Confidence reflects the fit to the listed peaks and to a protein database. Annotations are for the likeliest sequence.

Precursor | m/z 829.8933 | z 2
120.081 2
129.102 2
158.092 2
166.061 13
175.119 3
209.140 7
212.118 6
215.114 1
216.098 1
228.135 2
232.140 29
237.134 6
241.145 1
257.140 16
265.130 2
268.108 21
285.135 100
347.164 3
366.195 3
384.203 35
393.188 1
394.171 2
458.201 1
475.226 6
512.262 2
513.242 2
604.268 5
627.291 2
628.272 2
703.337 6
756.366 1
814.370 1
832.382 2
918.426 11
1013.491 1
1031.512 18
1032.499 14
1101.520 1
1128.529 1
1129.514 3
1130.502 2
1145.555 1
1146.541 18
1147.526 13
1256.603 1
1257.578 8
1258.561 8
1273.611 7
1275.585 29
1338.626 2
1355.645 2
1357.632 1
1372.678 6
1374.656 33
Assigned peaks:
- 175.119: y1
- 232.140: y2
- 347.164: y3
- 475.226: y4
- 604.268: y5
- 703.337: y6
- 918.426: y8
- 1031.512: y9
- 1146.541: y10
- 1275.585: y11
- 1374.656: y12
- 285.135: b2
- 384.203: b3
- 513.242: b4
- 628.272: b5
- 158.092: y1-NH3
- 215.114: y2-NH3
- 458.201: y4-NH3
- 814.370: y7-NH3
- 1128.529: y10-H2O
- 1129.514: y10-NH3
- 1257.578: y11-H2O
- 1258.561: y11-NH3
- 1357.632: y12-NH3
- 366.195: b3-H2O
- 257.140: a2
- 209.140: internal-HV-CO
- 216.098: internal-SQ
- 228.135: internal-QV
- 237.134: internal-HV
- 120.081: F immonium
Shortlist:
  FHVQ[Deamidated]N[Deamidated]LSQVEQDGR 80%
  FHVQN[Deamidated]LSQ[Deamidated]VEQDGR 15%
Neutral mass: 1657.772 Da

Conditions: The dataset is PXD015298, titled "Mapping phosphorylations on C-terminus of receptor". Sample details: organism: Spodoptera frugiperda; extract: in-gel tryptic digest. Digested with trypsin. Mass spectrometer: Q Exactive HF. Fragments with a clear isotope pattern were recalculated as singly charged ions.